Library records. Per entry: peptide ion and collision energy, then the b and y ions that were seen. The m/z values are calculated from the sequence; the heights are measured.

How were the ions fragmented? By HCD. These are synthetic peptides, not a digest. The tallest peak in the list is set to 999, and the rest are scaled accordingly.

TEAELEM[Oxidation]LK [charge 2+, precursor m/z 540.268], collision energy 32
147.113	50 y(1)
231.098	999 b(2)
260.197	70 y(2)
302.135	160 b(3)
407.232	160 y(3)
431.177	50 b(4)
536.275	230 y(4)
649.359	360 y(5)
778.401	270 y(6)
849.439	939 y(7)
978.481	50 y(8)

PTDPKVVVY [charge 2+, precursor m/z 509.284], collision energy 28
182.081	999 y(1)
199.108	300 b(2)
281.150	609 y(2)
314.135	480 b(3)
319.679	160 b(6) 2+
369.213	779 b(7) 2+
380.218	30 y(3)
411.187	20 b(4)
418.747	799 b(8) 2+
539.282	180 b(5)
607.381	20 y(5)
638.351	460 b(6)
704.434	549 y(6)
737.419	859 b(7)
819.461	210 y(7)
836.488	579 b(8)
920.509	200 y(8)

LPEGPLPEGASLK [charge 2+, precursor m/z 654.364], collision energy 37
147.113	140 y(1)
211.144	210 b(2)
260.197	60 y(2)
340.187	70 b(3)
347.229	100 y(3)
351.195	90 y(7) 2+
397.208	70 b(4)
418.266	30 y(4)
456.263	10 y(9) 2+
475.287	200 y(5)
484.774	10 y(10) 2+
494.261	120 b(5)
597.822	290 y(12) 2+
604.330	50 y(6)
607.345	50 b(6)
701.383	999 y(7)
814.467	70 y(8)
833.440	20 b(8)
890.462	20 b(9)
911.520	210 y(9)
961.499	20 b(10)
968.541	539 y(10)
1048.531	30 b(11)
1097.584	230 y(11)
1194.636	50 y(12)

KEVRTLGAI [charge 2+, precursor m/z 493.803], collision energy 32
132.102	400 y(1)
203.139	130 y(2)
258.145	30 b(2)
260.160	30 y(3)
307.685	10 b(5) 2+
357.213	20 b(3)
364.227	50 b(6) 2+
392.737	90 b(7) 2+
428.256	300 b(8) 2+
513.314	40 b(4)
614.362	30 b(5)
630.393	140 y(6)
729.462	629 y(7)
784.468	220 b(7)
855.505	410 b(8)
858.504	999 y(8)

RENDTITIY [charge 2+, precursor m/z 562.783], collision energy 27
182.081	510 y(1)
295.165	298 y(2)
308.638	53 b(5) 2+
365.180	32 b(6) 2+
396.213	42 y(3)
415.704	340 b(7) 2+
515.221	96 b(4)
616.269	361 b(5)
729.353	478 b(6)
830.400	999 b(7)
943.484	468 b(8)

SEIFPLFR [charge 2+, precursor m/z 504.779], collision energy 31
175.119	80 y(1)
217.082	639 b(2)
266.666	160 y(4) 2+
322.187	40 y(2)
330.166	180 b(3)
340.200	50 y(5) 2+
435.271	50 y(3)
532.324	999 y(4)
679.393	759 y(5)
792.477	609 y(6)

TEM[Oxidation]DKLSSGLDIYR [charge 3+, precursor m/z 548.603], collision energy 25
175.119	40 y(1)
231.098	300 b(2)
283.650	30 y(4) 2+
338.182	130 y(2)
340.192	60 y(5) 2+
367.673	20 b(6) 2+
368.703	20 y(6) 2+
378.133	20 b(3)
411.189	60 b(7) 2+
412.219	60 y(7) 2+
451.266	190 y(3)
454.705	30 b(8) 2+
455.735	30 y(8) 2+
483.216	50 b(9) 2+
493.160	20 b(4)
539.758	50 b(10) 2+
566.293	659 y(4)
576.325	40 y(10) 2+
597.271	80 b(11) 2+
621.255	40 b(5)
633.838	110 y(11) 2+
679.377	110 y(5)
707.356	999 y(12) 2+
734.339	50 b(6)
735.345	20 b(13) 2+
736.399	210 y(6)
771.877	110 y(13) 2+
821.371	50 b(7)
823.431	150 y(7)
908.403	30 b(8)
910.463	100 y(8)
965.424	110 b(9)
1023.547	30 y(9)
1193.535	10 b(11)

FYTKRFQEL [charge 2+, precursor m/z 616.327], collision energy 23
132.102	20 y(1)
261.145	50 y(2)
311.139	360 b(2)
412.187	100 b(3)
422.229	30 b(6) 2+
461.261	539 y(7) 2+
486.259	160 b(7) 2+
542.793	500 y(8) 2+
550.780	709 b(8) 2+
692.373	200 y(5)
696.383	120 b(5)
820.468	210 y(6)
843.451	70 b(6)
921.515	999 y(7)
971.510	200 b(7)
1084.579	60 y(8)
1100.552	40 b(8)

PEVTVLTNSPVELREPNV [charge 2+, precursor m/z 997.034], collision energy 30
227.103	909 b(2)
232.129	60 y(2)
326.171	999 b(3)
329.182	200 y(3)
427.219	519 b(4)
526.287	360 b(5)
614.326	230 y(5)
639.371	230 b(6)
727.410	260 y(6)
740.419	80 b(7)
832.946	30 b(15) 2+
854.462	50 b(8)
856.452	130 y(7)
941.494	120 b(9)
1052.573	719 y(9)
1139.605	490 y(10)
1253.648	490 y(11)
1354.696	799 y(12)
1467.780	689 y(13)
1566.849	150 y(14)
1667.896	120 y(15)

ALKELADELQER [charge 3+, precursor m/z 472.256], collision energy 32
175.119	240 y(1)
185.128	110 b(2)
273.156	50 y(4) 2+
304.162	260 y(2)
313.223	40 b(3)
432.220	999 y(3)
442.266	190 b(4)
545.304	629 y(4)
555.350	180 b(5)
615.820	130 y(10) 2+
626.387	90 b(6)
674.347	270 y(5)
741.414	150 b(7)
789.374	280 y(6)
860.411	70 y(7)
870.457	130 b(8)
973.495	70 y(8)
1102.537	60 y(9)